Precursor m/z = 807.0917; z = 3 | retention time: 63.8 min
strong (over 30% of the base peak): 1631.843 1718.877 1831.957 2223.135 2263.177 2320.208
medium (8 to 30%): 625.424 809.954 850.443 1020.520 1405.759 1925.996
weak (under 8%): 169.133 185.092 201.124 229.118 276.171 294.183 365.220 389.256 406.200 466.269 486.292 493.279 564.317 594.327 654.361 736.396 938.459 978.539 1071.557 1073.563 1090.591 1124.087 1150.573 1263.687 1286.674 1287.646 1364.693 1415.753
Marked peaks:
y3 +AFK	365.22
y4 +Q	493.28
y5 +A	564.32
y7 +TA	736.40
y8 +N	850.44
y9 +K	978.54
y10 +D[+57.0215]	1150.57
y11 +L	1263.69
y17	1926.00
y20 +PSI	2223.14
y21 +P	2320.21
b3 +VPP	294.18
b3-18	276.17
a2	169.13
int(PPSIA)	466.27
int(PPSIAQ)	594.33
ID: VPPSIAQFSQTLD[+57.0215]KNTAAQAFK [75%]; else [+57.0215]-VPPSIAQFSQTLDKNTAAQAFK [10%]
The site of the modification is ambiguous.

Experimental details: Sample source (organism): Candida albicans. The study develops mass spectrometry and bioinformatics pipelines to detect low-level amino acid misincorporation across the Candida albicans proteome. It compares a wild-type strain with an engineered strain that misincorporates leucine at high levels at CUG codons. Each lysate was split into 8 gel fractions, and the fractions were reinjected using exclusion lists. Peptides were produced with trypsin as the protease. Instrument of acquisition: Q Exactive.